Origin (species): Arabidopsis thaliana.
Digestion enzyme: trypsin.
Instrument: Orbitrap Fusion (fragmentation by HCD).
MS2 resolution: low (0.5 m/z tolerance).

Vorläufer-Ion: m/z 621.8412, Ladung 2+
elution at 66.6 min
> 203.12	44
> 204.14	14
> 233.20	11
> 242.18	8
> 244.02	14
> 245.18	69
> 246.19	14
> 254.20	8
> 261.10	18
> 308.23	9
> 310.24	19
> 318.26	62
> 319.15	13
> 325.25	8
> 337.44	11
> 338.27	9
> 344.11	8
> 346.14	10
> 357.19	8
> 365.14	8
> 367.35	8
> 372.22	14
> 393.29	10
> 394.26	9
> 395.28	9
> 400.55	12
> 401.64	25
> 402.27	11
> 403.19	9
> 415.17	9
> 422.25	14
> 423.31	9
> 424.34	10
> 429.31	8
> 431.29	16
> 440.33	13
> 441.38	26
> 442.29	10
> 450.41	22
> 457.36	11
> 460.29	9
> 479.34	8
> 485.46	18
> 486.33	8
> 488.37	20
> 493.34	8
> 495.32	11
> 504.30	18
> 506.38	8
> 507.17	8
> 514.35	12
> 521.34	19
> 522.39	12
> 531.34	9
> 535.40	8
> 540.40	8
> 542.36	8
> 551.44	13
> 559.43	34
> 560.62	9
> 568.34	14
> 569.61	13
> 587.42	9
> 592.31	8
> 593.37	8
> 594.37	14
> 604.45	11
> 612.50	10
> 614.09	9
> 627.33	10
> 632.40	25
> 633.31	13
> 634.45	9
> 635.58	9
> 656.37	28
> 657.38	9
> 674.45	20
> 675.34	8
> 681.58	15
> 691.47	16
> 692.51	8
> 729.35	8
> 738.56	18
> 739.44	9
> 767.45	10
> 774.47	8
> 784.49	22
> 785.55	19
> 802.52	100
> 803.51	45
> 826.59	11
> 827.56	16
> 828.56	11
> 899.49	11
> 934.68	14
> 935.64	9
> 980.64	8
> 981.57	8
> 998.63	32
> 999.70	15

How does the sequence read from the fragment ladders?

At charge 2+, a precursor m/z of 621.8412 gives a neutral mass of 1241.668 Da.

Take water plus a proton (19.018) as the start and read the y series from the C-terminus:
y2 245.18: +226.16 = maybe E + P, or L/I + L/I; order not shown
y4 441.38: +196.20 = maybe P + V; order not shown
y5 569.61: +128.23 = K/Q
From the last y ion to the intact peptide (MH+): 673.07 = residues left unassigned

b series, reading in from the N-terminus, initial value a proton (1.007):
b(n) 318.26: +317.25 = maybe M + W; order not shown
b(n) 431.29: +113.03 = L/I
b(n) 488.37: +57.08 = G
b(n) 559.43: +71.06 = A
b(n) 674.45: +115.02 = D
b(n) 802.52: +128.07 = K/Q
b(n) 899.49: +96.97 = P
b(n) 998.63: +99.14 = V
Taking water and the last b ion from MH+ leaves 226.03 = maybe E + P, or L/I + L/I; order not shown

So far the sequence reads [gap 317.25]LGAD(K/Q)PV[gap 226.16], with masses in place of the unread parts. Each L may be isoleucine.

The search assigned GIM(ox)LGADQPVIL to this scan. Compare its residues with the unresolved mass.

317.25 Da is GIM(ox), whose residues add up to 317.141.
226.16 Da is IL, whose residues add up to 226.168.
Whole peptide: calculated 1241.669 Da, measured 1241.668.

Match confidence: secure
Peak identities: b8 at 802.52, y2 at 245.18, b3 at 318.26, b8 isotope at 803.51, b6 at 559.43, b10 at 998.63, b7-H2O at 656.37, y4 at 441.38, b8-H2O at 784.49, b5 at 488.37, b7 at 674.45, b4 at 431.29, b10 isotope at 999.70, y5-H2O at 551.44, y5 at 569.61, b9 at 899.49, y4 isotope at 442.29, b7-H2O isotope at 657.38, b6 isotope at 560.62, b10-NH3 at 981.57, b10-H2O at 980.64, b7 isotope at 675.34